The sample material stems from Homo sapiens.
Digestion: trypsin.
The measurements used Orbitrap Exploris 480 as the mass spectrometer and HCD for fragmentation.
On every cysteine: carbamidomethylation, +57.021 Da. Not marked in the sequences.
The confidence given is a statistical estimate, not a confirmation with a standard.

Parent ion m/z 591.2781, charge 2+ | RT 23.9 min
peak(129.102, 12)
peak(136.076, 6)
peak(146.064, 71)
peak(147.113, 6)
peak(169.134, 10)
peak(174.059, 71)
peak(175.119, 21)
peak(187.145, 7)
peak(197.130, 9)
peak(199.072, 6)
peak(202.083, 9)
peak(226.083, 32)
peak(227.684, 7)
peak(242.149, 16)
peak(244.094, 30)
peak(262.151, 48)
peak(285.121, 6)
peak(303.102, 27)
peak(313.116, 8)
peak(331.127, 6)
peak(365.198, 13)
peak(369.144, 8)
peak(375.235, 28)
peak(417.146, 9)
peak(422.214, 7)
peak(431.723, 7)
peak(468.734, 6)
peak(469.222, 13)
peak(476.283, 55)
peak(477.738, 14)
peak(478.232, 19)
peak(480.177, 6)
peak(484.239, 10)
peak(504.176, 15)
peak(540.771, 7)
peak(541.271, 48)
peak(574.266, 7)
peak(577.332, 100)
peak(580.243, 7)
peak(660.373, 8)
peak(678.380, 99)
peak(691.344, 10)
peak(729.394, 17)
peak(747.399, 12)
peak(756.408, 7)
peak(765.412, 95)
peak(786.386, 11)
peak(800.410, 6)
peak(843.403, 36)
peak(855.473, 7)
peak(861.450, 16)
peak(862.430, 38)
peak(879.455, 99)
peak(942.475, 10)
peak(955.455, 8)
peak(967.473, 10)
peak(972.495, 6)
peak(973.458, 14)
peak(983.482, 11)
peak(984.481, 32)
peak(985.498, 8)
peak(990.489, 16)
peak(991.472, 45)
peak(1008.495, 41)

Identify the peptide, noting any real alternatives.
[Acetyl]-MENSTTTISR, probability 99%

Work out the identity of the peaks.
577.332 y5, 879.455 y8, 678.380 y6, 765.412 y7, 174.059 b1, 146.064 a1, 476.283 y4, 262.151 y2, 991.472 y9-NH3, 1008.495 y9, 862.430 y8-NH3, 226.083 internal EN-H2O, 244.094 internal EN, 375.235 y3, 303.102 b2, 175.119 y1, 861.450 y8-H2O, 990.489 y9-H2O, 504.176 b4, 747.399 y7-H2O, 417.146 b3, 202.083 internal NS, 660.373 y6-H2O, 313.116 internal ENS-H2O, 331.127 internal ENS

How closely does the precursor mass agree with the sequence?
The m/z should be 591.2770 in theory, so the error is +1.9 ppm.